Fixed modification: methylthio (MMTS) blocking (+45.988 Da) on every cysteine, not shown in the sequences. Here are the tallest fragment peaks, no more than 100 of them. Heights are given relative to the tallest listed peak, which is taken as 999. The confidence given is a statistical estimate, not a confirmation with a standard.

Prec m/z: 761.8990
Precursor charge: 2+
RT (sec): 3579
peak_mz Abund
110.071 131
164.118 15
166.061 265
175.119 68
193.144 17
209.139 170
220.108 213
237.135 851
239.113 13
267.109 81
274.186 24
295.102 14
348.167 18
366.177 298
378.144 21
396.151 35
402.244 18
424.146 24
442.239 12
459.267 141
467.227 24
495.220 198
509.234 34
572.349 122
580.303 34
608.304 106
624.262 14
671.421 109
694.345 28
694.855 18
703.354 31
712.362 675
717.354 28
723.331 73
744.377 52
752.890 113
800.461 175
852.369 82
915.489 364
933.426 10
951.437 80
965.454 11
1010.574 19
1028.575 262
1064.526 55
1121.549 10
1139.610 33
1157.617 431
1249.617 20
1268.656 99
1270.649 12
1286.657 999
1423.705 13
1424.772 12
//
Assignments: 1286.657 [y11], 237.135 [b2], 712.362 [y12²⁺], 1157.617 [y10], 915.489 [y8], 366.177 [b3], 1028.575 [y9], 495.220 [b4], 800.461 [y7], 209.139 [a2], 459.267 [y4], 110.071 [imm H], 572.349 [y5], 752.890 [p-H2O²⁺], 671.421 [y6], 608.304 [b5], 1268.656 [y11-H2O], 852.369 [b7], 267.109 [internal HE], 951.437 [b8], 723.331 [b6], 175.119 [y1], 1064.526 [b9], 396.151 [internal HEE], 509.234 [internal HEEI], 1139.610 [y10-H2O], 703.354 [y12-H2O²⁺], 274.186 [y2], 467.227 [a4], 348.167 [b3-H2O], 402.244 [y3], 239.113 [internal HE-CO], 1423.705 [y12], 442.239 [y4-NH3], 1121.549 [b10], 933.426 [b8-H2O]
Call: VHEEIDEVIGQVR (99%)
Chemical formula: C65H107N19O23
Calculated monoisotopic mass: 1521.7787 Da
Share of listed intensity explained: 88%
Bond coverage: 12 of 12
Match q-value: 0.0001
Measured neutral mass: 1521.783 Da

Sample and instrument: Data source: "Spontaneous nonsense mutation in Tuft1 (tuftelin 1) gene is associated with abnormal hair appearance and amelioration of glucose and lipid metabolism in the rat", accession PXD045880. organism=Rattus norvegicus. Experimental condition: strain: BXH6 recombinant inbred; material: liver; genotype: wild type. Digestion was done with trypsin. These are HCD spectra acquired on Orbitrap Exploris 480.